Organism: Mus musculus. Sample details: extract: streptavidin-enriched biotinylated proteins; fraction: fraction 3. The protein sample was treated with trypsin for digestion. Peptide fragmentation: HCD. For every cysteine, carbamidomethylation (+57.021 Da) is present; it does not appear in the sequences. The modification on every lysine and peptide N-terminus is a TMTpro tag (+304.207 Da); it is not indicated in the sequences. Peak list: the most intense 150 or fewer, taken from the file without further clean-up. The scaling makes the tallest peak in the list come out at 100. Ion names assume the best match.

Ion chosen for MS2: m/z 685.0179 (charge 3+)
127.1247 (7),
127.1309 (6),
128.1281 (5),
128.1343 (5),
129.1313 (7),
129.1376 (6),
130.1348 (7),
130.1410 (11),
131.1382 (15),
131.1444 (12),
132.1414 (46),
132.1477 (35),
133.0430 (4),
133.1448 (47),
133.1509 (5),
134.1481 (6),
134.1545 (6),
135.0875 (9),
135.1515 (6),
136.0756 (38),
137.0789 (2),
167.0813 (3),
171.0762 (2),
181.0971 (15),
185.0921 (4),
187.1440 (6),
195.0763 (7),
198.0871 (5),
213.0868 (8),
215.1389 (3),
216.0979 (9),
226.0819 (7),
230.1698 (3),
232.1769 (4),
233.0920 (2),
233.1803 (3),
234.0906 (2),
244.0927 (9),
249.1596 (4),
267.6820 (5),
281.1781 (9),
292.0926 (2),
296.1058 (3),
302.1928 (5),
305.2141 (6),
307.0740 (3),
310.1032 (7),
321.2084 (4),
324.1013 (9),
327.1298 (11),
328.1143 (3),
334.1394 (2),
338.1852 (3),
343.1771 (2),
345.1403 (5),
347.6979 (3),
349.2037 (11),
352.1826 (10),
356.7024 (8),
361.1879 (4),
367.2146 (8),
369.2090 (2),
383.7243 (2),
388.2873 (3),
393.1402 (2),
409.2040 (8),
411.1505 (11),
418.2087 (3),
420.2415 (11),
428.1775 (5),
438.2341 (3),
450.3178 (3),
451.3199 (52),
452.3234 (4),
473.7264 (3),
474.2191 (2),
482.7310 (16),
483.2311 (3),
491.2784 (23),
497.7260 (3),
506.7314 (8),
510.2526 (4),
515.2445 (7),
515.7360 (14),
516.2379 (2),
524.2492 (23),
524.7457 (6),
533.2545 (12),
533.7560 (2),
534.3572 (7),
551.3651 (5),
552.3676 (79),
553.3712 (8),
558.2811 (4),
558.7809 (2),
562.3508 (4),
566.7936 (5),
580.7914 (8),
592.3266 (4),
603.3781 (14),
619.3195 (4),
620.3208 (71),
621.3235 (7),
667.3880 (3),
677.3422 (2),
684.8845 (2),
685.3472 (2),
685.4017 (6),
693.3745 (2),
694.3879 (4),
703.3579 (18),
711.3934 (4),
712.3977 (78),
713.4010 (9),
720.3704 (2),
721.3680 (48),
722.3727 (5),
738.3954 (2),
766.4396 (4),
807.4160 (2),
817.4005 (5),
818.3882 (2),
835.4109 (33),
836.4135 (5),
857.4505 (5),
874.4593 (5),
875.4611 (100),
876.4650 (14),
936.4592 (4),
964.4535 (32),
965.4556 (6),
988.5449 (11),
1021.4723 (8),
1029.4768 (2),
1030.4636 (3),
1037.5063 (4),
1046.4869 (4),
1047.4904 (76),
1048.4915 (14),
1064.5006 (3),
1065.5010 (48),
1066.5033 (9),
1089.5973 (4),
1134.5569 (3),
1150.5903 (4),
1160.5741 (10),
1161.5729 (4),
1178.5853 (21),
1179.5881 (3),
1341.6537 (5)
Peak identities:
451.32	y1 +K
552.37	y2 +T
712.40	y3 +C
356.70	y3++
875.46	y4 +Y
438.23	y4++
988.54	y5 +I
1089.60	y6 +T
817.40	y11++
420.24	b1 +D
491.28	b2 +A
620.32	b3 +E
721.37	b4 +T
835.41	b5 +N
964.45	b6 +E
1065.50	b7 +T
1178.59	b8 +I
1341.65	b9 +Y
534.36	y2-H2O
267.68	y2-H2O++
694.39	y3-H2O
347.70	y3-H2O++
857.45	y4-H2O
703.36	b4-H2O
818.39	b5-NH3
1047.49	b7-H2O
1160.57	b8-H2O
592.33	a3
693.37	a4
807.42	a5
936.46	a6
1037.51	a7
1150.59	a8
187.14	internal TI-CO
198.09	internal TN-H2O
215.14	internal TI
216.10	internal TN
226.08	internal NE-H2O
244.09	internal NE
296.11	internal YC-CO
324.10	internal YC
327.13	internal ETN-H2O
345.14	internal ETN
133.04	imm. C(cam)
136.08	imm. Y
305.21	whole tag
127.12	tag reporter
127.13	tag reporter
128.13	tag reporter
128.13	tag reporter
129.13	tag reporter
129.14	tag reporter
130.13	tag reporter
130.14	tag reporter
131.14	tag reporter
131.14	tag reporter
132.14	tag reporter
132.15	tag reporter
133.14	tag reporter
133.15	tag reporter
134.15	tag reporter
134.15	tag reporter
135.15	tag reporter
137.08	imm. Y M+1
452.32	y1 M+1
553.37	y2 M+1
621.32	b3 M+1
713.40	y3 M+1
722.37	b4 M+1
836.41	b5 M+1
876.47	y4 M+1
965.46	b6 M+1
1048.49	b7-H2O M+1
1066.50	b7 M+1
1161.57	b8-H2O M+1
1179.59	b8 M+1
Candidate: DAETNETIYCTK
Confidence: confident
PTMs: only the fixed ones
Elemental formula: C75[13C]14H143N17[15N]4O31S
Calculated monoisotopic mass: 2052.0331 Da
Precursor error: -0.6 ppm
Share of listed intensity explained: 76%
Precursor neutral mass: 2052.032 Da
Order not fixed by the main ion series: none